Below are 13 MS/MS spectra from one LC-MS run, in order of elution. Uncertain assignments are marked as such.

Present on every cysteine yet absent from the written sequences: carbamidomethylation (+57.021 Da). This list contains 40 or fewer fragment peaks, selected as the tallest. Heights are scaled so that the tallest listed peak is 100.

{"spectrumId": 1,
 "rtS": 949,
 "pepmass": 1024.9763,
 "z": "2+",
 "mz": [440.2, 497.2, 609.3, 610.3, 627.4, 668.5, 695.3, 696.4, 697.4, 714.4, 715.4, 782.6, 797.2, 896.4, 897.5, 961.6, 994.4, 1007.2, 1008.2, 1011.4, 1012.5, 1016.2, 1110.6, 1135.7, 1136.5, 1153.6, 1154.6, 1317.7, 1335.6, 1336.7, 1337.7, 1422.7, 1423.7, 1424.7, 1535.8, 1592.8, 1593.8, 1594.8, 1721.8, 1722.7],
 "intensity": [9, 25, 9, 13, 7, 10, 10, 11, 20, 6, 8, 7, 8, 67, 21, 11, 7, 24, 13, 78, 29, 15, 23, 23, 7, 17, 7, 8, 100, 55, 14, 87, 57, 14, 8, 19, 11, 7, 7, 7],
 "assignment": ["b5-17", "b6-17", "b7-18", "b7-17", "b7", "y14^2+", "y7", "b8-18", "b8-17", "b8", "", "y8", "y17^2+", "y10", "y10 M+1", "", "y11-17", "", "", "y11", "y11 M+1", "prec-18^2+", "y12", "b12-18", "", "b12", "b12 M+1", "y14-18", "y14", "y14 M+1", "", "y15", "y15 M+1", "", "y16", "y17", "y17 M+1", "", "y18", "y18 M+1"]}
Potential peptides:
* QGAAEGISPQVN[Deamidated]GGSTTSGSSR [good, 90%]
Matched intensity: 89%
Neutral mass: 2047.938 Da

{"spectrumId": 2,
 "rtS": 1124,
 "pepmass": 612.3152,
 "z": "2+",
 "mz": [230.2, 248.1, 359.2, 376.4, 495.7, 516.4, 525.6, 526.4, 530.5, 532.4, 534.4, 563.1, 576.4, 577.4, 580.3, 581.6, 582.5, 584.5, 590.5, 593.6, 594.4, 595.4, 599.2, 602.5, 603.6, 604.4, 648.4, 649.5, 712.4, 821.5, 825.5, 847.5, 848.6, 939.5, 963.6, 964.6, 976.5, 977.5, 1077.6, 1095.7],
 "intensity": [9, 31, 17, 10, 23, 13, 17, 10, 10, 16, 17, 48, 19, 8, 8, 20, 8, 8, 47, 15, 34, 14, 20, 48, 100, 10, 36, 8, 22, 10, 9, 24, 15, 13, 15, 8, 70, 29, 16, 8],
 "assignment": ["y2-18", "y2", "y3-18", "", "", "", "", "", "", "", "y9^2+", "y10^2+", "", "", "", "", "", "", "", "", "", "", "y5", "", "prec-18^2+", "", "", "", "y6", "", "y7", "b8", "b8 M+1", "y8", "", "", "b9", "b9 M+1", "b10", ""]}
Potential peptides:
* VGQNILAEETK with a sodium ion in place of a proton (+21.982 Da); the site is not settled [good, 90%]
Neutral mass: 1222.616 Da

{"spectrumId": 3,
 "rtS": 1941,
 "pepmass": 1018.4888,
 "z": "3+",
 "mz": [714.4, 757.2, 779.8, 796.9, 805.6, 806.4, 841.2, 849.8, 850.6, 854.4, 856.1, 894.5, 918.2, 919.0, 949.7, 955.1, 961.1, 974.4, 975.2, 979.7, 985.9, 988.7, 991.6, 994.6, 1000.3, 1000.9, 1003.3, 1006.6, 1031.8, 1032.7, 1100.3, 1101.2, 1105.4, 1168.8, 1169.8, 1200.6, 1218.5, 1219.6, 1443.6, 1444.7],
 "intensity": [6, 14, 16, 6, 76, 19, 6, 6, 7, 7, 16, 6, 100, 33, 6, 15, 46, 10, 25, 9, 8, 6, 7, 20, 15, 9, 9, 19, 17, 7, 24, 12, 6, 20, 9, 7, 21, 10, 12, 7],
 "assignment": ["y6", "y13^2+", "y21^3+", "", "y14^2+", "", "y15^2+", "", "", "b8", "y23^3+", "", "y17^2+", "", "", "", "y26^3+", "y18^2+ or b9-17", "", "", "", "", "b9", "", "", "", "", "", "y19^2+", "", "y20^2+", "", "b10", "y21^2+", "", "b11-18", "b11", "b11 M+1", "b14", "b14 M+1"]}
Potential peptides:
* GDTVDNDHHNLPGAPPPGMFLRPAHSFR isolated at M+1 [speculative, 35%]
Neutral mass: 3052.445 Da (M+1 peak)

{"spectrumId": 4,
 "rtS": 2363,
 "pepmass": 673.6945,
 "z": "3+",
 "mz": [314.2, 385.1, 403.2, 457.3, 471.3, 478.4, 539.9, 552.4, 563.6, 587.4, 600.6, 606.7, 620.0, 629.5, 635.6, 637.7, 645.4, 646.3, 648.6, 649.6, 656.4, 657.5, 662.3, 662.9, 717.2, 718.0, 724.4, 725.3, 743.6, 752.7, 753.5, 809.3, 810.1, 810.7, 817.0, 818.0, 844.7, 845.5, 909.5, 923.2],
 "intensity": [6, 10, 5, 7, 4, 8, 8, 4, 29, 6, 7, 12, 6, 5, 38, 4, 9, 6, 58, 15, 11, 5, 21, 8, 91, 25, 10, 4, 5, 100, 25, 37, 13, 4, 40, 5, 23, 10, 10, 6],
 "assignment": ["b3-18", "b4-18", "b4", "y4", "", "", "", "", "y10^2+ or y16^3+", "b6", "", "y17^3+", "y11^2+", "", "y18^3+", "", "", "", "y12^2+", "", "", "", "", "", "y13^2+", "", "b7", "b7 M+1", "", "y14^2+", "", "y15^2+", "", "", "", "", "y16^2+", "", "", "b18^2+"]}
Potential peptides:
* N[Deamidated]SEALAHGLLQTGLRPGQR [fair, 75%]
* NSEALAHGLLQ[Deamidated]TGLRPGQR [speculative, 5%]
The peaks do not settle the modification site.
Neutral mass: 2018.062 Da

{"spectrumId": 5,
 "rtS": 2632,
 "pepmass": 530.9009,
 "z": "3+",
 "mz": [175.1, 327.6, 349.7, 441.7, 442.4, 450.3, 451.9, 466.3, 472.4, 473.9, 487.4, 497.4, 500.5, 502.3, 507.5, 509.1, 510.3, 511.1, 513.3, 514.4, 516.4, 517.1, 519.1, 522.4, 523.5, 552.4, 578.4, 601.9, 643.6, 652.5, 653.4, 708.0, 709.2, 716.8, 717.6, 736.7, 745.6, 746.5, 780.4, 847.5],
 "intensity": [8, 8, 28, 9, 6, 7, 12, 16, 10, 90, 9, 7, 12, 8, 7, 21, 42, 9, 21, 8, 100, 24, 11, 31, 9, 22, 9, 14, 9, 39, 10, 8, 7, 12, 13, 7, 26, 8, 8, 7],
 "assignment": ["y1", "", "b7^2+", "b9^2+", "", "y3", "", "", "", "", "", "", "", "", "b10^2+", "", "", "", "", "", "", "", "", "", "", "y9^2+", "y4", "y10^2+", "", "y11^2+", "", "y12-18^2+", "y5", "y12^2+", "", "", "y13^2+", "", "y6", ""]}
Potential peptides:
* TGETVGDIAMQQFR plus a calcium ion in place of two protons (+37.947 Da), site not determined [good, 90%]
Neutral mass: 1589.681 Da

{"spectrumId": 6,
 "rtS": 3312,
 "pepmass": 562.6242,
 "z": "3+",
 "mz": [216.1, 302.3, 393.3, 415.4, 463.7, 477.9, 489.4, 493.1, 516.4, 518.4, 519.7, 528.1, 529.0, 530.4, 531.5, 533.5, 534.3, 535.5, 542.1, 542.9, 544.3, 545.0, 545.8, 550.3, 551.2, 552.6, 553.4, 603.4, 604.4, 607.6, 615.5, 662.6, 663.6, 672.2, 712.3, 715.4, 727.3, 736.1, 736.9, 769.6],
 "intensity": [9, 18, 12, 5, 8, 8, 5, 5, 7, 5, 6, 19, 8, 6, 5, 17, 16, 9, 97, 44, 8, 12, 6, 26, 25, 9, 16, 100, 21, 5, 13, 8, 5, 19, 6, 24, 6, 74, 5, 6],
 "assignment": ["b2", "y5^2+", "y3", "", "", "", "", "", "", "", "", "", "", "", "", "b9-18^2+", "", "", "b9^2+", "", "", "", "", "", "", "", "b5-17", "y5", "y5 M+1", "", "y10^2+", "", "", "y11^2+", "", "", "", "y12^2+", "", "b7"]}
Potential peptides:
* SQQLLAQYEPLAFR plus a sodium ion in place of a proton (+21.982 Da), site not determined [tentative, 40%]
Neutral mass: 1684.851 Da

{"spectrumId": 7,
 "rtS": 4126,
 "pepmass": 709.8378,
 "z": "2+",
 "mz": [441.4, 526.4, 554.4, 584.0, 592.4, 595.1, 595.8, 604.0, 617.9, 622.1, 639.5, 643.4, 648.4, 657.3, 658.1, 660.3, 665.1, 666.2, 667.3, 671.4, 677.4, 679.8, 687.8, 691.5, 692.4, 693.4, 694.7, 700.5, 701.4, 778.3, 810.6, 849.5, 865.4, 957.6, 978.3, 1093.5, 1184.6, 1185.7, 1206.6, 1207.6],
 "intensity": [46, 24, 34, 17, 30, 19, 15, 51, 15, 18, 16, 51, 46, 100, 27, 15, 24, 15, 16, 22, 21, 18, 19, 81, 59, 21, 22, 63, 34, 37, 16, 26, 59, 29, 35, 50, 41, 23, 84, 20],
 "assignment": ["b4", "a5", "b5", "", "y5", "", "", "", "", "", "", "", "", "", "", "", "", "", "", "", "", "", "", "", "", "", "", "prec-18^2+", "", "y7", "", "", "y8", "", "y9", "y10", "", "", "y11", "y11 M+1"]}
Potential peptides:
* VLLDISADSTFES, carrying a sodium ion in place of a proton (+21.982 Da) at an undetermined site [good, 90%]
Neutral mass: 1417.661 Da

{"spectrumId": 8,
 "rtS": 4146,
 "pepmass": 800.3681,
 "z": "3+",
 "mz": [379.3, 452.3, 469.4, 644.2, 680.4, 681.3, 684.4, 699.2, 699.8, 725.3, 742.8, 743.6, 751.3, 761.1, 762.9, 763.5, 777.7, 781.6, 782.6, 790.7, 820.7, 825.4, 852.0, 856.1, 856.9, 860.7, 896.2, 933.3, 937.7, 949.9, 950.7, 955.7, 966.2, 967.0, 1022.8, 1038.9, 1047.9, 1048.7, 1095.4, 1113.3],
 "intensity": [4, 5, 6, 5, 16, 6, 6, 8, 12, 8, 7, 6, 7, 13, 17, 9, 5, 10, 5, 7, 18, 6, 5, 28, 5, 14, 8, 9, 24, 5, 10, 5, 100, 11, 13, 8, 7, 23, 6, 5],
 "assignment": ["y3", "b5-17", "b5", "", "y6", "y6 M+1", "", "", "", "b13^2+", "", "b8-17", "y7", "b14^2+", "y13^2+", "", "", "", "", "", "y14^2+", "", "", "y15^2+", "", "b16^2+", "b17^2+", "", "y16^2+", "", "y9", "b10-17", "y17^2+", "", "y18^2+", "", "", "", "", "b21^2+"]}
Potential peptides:
* GLANLGYADPEYYAQAAETGFR with a sodium ion in place of a proton (+21.982 Da) (unlocalised) [good, 90%]
Neutral mass: 2398.082 Da

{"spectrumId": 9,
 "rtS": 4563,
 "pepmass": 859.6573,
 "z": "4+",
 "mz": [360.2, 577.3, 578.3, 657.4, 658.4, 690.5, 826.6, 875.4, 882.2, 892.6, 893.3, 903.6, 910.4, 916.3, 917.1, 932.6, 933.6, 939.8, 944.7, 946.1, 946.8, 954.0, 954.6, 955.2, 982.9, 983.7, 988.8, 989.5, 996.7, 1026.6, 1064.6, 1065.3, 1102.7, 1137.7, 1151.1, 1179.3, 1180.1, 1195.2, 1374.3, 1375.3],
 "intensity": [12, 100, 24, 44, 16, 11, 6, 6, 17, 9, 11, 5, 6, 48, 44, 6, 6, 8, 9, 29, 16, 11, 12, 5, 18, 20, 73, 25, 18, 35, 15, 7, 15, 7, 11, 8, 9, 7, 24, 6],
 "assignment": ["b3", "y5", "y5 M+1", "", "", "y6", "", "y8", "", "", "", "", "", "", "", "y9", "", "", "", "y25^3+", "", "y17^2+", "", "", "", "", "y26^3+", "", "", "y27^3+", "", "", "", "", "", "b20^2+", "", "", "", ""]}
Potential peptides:
* MDLIQEEEEEAVLDRYNSLGFGNAIPFSAR with a sodium ion in place of a proton (+21.982 Da) (unlocalised) [tentative, 40%]
Neutral mass: 3434.600 Da

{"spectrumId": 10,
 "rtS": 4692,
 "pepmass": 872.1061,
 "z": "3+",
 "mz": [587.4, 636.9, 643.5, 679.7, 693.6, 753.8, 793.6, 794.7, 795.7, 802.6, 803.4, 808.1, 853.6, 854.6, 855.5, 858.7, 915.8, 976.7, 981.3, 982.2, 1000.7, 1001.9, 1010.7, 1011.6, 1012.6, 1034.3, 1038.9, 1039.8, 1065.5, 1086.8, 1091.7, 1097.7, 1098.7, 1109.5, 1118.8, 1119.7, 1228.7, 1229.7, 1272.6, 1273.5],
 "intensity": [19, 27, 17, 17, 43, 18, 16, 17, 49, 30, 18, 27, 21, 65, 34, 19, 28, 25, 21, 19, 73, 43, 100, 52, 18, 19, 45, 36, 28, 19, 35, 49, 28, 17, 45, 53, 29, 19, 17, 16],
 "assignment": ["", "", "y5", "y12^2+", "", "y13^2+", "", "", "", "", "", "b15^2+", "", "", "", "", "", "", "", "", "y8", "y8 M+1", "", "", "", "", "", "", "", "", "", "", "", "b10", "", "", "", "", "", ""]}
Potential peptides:
* EAQALVEHACFGN[Deamidated]GEPLFLELLR [speculative, 35%]
Neutral mass: 2613.296 Da

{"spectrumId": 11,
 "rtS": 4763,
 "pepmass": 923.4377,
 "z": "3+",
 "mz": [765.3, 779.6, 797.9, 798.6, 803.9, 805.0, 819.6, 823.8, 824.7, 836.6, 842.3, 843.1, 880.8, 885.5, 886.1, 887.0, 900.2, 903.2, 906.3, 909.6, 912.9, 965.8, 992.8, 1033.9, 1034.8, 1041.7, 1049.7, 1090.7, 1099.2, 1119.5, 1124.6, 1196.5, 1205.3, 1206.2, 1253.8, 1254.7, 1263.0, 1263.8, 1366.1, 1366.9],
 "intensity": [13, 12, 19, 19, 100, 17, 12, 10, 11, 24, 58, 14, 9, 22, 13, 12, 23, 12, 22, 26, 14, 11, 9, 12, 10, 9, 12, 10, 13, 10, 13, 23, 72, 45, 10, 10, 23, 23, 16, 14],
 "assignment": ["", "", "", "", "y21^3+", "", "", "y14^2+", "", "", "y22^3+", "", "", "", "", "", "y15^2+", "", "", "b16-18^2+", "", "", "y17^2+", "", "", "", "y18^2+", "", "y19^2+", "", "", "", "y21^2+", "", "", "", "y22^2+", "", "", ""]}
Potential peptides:
* IMDPDVISVDHYNVAQDVVQMLTK with a potassium ion in place of a proton (+37.956 Da) (unlocalised) [tentative, 40%]
Neutral mass: 2767.291 Da

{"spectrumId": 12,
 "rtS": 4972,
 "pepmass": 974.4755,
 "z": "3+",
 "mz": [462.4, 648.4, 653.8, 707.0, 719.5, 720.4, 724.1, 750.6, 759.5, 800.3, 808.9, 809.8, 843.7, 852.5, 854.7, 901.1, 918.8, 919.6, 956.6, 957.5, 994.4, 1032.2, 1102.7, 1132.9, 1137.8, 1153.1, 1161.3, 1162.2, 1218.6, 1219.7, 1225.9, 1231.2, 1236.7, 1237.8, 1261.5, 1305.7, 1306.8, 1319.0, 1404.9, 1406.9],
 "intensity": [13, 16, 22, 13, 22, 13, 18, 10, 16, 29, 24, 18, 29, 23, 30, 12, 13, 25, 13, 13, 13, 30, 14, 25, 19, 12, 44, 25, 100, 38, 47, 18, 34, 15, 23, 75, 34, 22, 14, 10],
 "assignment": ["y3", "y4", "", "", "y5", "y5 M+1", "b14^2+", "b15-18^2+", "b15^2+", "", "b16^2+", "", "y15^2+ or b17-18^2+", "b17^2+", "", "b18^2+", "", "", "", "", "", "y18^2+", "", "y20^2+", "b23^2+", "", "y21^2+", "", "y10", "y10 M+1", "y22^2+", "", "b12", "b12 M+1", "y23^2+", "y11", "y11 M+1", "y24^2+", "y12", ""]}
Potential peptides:
* ADVDAEGNSILEPLAVSPTSTLAWWEK, carrying a sodium ion in place of a proton (+21.982 Da) at an undetermined site [good, 90%]
Neutral mass: 2920.405 Da

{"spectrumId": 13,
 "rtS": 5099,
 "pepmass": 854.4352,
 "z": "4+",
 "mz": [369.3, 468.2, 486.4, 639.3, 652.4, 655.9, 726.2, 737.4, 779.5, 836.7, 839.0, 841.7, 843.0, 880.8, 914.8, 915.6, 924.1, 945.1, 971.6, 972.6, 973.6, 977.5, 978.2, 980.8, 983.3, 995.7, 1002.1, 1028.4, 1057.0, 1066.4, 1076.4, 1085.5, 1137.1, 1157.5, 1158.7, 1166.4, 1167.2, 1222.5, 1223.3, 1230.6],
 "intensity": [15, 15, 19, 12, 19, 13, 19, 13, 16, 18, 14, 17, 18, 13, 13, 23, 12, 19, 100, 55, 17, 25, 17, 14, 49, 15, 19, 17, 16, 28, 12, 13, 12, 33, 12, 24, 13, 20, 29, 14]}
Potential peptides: unidentified
Neutral mass: 3413.712 Da

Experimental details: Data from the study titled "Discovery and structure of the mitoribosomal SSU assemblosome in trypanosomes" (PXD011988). This sample is of Trypanosoma brucei brucei TREU927 origin. Sample conditions: strain: TREU927; material: affinity-purified mitoribosomal small subunit assembly intermediate. Cleaved with trypsin. Instrument for these spectra: LTQ Orbitrap Elite. The fragment scans are low resolution (about ±0.5 m/z).